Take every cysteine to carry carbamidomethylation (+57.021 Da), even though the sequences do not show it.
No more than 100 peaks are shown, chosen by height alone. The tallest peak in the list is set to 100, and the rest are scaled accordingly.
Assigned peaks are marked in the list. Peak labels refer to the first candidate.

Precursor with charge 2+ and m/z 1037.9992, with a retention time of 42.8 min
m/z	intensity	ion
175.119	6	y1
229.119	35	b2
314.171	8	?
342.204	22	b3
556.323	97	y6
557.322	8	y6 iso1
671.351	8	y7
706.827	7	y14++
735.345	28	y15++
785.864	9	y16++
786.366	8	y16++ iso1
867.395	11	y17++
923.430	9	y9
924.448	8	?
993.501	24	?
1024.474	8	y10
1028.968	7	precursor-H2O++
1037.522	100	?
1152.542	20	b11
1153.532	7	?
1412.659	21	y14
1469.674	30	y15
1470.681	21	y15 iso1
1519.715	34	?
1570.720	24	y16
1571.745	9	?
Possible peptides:
1. VELYTGPYGATHDDPAAAAR | near certain
Modifications: none
Elemental formula: C91H135N25O31
Calculated monoisotopic mass: 2073.9756 Da
Precursor mass error: +4.0 ppm
Backbone bonds with an ion: 10 of 19
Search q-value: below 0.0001
Protein match: Pyridoxine 5'-phosphate synthase (pdxJ, Q57CC2)

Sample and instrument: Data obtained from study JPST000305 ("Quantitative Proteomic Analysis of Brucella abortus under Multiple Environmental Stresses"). Sample from Brucella abortus. Experimental condition: strain: 104-M; material: cells. Protein digestion was performed with trypsin. Analysis was carried out on Q Exactive.